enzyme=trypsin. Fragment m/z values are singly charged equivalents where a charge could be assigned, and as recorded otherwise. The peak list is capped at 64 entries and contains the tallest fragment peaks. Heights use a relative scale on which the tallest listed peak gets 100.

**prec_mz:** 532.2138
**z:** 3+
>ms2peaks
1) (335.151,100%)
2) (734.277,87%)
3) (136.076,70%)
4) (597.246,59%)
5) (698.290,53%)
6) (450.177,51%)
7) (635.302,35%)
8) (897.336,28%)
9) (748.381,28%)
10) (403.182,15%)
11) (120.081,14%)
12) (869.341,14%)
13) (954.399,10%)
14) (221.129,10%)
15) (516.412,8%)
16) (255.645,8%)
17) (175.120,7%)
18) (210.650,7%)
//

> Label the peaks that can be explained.
ion	m/z
y_1+ +R	175.120
y_2+ +C(cam)	335.151
y_3+ +D	450.177
y_4+ +F	597.246
y_5+ +T	698.290
b_6+	734.277
b_7+ +Y	897.336
a_7+	869.341
immonium F	120.081
immonium Y	136.076

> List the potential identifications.
M(ox)EREDGYTFDC(cam)R
Probability: 0.99